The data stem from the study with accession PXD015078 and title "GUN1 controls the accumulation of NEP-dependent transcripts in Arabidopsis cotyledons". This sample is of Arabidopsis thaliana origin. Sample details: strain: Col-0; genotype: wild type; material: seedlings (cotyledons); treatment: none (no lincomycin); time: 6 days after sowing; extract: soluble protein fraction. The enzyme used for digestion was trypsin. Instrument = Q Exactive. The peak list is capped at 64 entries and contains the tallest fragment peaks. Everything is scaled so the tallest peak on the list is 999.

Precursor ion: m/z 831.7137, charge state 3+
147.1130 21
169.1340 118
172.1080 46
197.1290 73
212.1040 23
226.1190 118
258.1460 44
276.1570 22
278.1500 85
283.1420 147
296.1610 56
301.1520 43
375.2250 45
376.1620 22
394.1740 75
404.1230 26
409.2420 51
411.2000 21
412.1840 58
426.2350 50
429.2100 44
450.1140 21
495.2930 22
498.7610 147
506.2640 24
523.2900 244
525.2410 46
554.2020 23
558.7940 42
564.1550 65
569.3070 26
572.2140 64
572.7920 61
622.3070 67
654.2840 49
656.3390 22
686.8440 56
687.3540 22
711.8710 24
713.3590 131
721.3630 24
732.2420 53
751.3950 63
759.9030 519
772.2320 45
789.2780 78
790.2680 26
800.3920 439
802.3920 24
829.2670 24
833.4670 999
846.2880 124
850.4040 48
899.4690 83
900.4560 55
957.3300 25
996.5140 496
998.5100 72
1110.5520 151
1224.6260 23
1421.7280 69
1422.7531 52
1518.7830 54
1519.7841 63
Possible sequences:
- (+42.01)-SGPQC(+57.02)C(+57.02)ENPPTLNPVSGSGHVEK 0.99
PTMs: acetylation on the N-terminus, carbamidomethylation on C5 and carbamidomethylation on C6; Calculated mass: 2492.1060 Da; Error: +5.3 ppm; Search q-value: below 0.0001; Neutral mass: 2492.119 Da
Ions assigned:
m/z 147.1130: y1
m/z 169.1340: internal PV-CO
m/z 197.1290: internal PV
m/z 212.1040: internal NP
m/z 226.1190: internal PQ
m/z 258.1460: y2-H2O
m/z 276.1570: y2
m/z 278.1500: internal PPT-H2O
m/z 283.1420: internal GPQ
m/z 296.1610: internal PPT
m/z 375.2250: y3
m/z 394.1740: b4-H2O
m/z 404.1230: internal C(+57.02)EN
m/z 412.1840: b4
m/z 426.2350: internal PTLN
m/z 450.1140: internal C(+57.02)C(+57.02)E
m/z 498.7610: y10(2+)
m/z 523.2900: internal PPTLN
m/z 554.2020: b5-H2O
m/z 564.1550: internal C(+57.02)C(+57.02)EN
m/z 569.3070: y5
m/z 572.2140: b5
m/z 656.3390: y6
m/z 713.3590: y7
m/z 732.2420: b6
m/z 751.3950: y15-NH3(2+)
m/z 759.9030: y15(2+)
m/z 800.3920: y8
m/z 899.4690: y9
m/z 957.3300: b8-H2O
m/z 996.5140: y10
m/z 1110.5520: y11
m/z 1421.7280: y14
m/z 1518.7830: y15
m/z 1519.7841: y15 isotope